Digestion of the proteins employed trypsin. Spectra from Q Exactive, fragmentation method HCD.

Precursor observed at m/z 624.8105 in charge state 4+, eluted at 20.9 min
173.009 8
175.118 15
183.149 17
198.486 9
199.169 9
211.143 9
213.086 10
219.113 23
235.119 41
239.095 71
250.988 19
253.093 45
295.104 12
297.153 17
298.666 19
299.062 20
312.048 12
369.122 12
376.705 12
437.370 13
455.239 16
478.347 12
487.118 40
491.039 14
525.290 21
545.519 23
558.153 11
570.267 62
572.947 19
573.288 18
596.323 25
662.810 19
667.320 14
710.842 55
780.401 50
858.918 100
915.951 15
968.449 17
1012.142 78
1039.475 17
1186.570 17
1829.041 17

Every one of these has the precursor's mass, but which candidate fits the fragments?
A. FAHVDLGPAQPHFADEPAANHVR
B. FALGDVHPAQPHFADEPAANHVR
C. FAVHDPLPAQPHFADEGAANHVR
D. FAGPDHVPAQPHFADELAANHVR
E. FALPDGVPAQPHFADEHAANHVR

Choose C, FAVHDPLPAQPHFADEGAANHVR.

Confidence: 99%
Annotated peaks: 175.118 y1 | 525.290 y4 | 596.323 y5 | 298.666 y5^2 | 968.449 y9 | 1039.475 y10 | 1186.570 y11 | 710.842 y13^2 | 858.918 y16^2 | 572.947 y16^3 | 545.519 y20^4 | 219.113 b2 | 455.239 b4 | 570.267 b5 | 667.320 b6 | 780.401 b7 | 183.149 int. PL-CO | 211.143 int. PL | 213.086 int. DP | 235.119 int. PH | 253.093 int. HD | 297.153 int. PAQ